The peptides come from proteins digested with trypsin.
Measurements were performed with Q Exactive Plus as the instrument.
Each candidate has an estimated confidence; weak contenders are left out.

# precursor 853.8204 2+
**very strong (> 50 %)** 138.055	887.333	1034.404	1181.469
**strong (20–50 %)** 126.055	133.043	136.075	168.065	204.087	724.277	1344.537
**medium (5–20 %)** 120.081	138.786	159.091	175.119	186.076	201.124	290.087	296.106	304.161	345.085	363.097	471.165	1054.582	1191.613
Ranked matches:
  DSC[Carbamidomethyl]YFFYC[Carbamidomethyl]MEER	99%
Modifications: carbamidomethylation on C3 and carbamidomethylation on C8; Theoretical neutral mass: 1705.6211 Da; Explained intensity: 62%; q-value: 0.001; Order not fixed by the main ion series: D1-C3, C8-E10
Peak identities:
ion	m/z
immonium F	120.081
immonium C(cam)	133.043
immonium Y	136.075
y(1)	175.119
y(2)	304.161
b(3)-H2O	345.085
b(3)	363.097
y(5)	724.277
y(6)	887.333
y(7)	1034.404
y(8)	1181.469
y(9)	1344.537